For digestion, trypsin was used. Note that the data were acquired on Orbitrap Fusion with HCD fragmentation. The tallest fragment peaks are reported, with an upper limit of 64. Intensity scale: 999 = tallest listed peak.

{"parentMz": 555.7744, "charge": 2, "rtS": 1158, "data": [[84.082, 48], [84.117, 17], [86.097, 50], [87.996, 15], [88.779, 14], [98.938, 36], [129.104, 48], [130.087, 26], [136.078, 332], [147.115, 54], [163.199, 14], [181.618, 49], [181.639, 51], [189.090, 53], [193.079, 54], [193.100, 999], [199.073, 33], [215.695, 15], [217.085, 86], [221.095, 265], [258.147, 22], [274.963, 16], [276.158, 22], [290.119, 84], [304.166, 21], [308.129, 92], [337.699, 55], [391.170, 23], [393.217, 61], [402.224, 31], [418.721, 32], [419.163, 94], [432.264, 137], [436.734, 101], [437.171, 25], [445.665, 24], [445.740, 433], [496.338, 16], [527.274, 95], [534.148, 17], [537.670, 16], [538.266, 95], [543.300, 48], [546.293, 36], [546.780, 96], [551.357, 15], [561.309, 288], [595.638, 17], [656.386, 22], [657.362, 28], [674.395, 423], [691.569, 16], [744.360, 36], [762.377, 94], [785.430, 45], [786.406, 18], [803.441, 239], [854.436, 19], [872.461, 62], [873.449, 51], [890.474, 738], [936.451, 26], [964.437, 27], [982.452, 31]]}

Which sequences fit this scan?
  GYSEIEREK 99%

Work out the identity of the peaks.
193.10 is a2; 890.47 is y7; 445.74 is y7 2+; 674.40 is y5; 136.08 is imm Y; 561.31 is y4; 221.10 is b2; 803.44 is y6; 432.26 is y3; 436.73 is y7-H2O 2+; 546.78 is precursor-H2O 2+; 527.27 is y8 2+; 419.16 is b4-H2O; 308.13 is b3; 217.09 is internal-SE; 290.12 is b3-H2O; 872.46 is y7-H2O; 393.22 is y6-H2O 2+; 337.70 is y5 2+; 147.12 is y1; 189.09 is internal-SE-CO; 873.45 is y7-NH3; 86.10 is imm L/I; 84.08 is imm K-NH3; 543.30 is y4-H2O; 129.10 is y1-H2O; 785.43 is y6-H2O; 199.07 is internal-SE-H2O; 402.22 is y6 2+; 657.36 is y5-NH3; 130.09 is y1-NH3; 437.17 is b4; 276.16 is y2; 656.39 is y5-H2O; 258.15 is y2-H2O; 786.41 is y6-NH3

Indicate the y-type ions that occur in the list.
y1, y2, y3, y4, y5, y6, y7 and y8.

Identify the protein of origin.
ATP synthase subunit b, chloroplastic (atpF, P56759), residues 99 to 107.